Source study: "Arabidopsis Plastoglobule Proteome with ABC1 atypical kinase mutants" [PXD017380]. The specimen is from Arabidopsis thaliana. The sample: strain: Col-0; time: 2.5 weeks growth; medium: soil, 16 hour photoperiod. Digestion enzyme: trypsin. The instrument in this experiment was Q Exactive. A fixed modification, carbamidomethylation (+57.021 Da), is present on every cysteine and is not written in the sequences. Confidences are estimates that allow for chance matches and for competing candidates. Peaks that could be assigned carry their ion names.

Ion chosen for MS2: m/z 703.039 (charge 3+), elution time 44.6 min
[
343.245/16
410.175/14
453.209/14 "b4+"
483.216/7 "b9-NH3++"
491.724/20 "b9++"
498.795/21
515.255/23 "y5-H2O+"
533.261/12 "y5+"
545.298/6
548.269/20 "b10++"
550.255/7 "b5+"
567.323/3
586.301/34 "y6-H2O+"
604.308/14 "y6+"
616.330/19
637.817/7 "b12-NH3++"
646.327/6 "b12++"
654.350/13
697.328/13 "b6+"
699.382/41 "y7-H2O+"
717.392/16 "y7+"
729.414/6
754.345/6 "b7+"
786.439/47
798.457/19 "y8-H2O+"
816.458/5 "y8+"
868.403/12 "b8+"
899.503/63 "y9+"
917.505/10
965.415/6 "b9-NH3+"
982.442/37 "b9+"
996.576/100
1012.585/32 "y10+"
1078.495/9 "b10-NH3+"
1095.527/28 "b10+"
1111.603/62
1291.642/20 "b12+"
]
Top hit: HLSDPFGNNLLT(-18.01)VIAGTAER
ID confidence: tentative
Alternatives: HLSDPFGNNLLTVIAGT(-18.01)AER - doubtful; HLSDPFGNNLLTVIAGTAE(-18.01)R - doubtful
Same sequence; the site is what is uncertain.
Precursor neutral mass: 2106.095 Da